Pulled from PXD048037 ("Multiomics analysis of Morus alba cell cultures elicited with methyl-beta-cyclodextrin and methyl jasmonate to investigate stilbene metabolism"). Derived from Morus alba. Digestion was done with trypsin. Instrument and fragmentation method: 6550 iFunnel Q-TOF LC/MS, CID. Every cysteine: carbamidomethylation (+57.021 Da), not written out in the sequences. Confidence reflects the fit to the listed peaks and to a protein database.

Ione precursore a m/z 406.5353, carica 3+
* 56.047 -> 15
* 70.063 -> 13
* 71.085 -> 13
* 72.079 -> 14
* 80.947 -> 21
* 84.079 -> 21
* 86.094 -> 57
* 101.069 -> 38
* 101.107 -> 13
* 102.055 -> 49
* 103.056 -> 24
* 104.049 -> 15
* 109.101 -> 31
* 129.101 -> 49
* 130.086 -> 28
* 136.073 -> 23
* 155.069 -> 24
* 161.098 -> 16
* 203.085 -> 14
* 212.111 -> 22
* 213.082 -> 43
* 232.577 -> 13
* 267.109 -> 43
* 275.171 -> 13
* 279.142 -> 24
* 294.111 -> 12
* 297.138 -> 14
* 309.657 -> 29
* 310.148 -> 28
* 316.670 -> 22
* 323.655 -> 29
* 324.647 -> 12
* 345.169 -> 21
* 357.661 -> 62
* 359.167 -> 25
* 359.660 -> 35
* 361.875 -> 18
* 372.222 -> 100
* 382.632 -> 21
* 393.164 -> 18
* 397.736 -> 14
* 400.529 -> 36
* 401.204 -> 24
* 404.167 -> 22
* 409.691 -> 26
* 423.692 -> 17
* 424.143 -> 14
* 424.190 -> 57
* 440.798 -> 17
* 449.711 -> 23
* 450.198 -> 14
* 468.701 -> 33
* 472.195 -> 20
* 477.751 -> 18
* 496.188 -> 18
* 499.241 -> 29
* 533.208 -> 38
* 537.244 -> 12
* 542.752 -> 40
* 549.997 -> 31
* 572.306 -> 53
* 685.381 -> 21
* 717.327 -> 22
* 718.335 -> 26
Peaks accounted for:
275.171: y2 +QK
372.222: y3 +P
572.306: y5 +AE
685.381: y6 +L
267.109: b2 +HE
404.167: b3 +H
533.208: b4 +E
323.655: b5 2+ +L
717.327: b6 +A
359.167: b6 2+
423.692: b7 2+ +E
129.101: y1-H2O
130.086: y1-NH3
400.529: precursor-H2O 3+
70.063: P immonium
84.079: K-NH3 immonium
86.094: L/I immonium
101.069: Q immonium
101.107: K immonium
102.055: E immonium
Best match: HEHELAEPQK
Confidence: 99%
Monoisotopic mass: 1216.5836 Da
Precursor error: +0.3 ppm
Matched intensity: 40%
Protein match: Biotin carboxylase (L484_008219, W9RVM8)
Protein positions: 510-519
Residues the ladder does not order: H1-E2, Q9-K10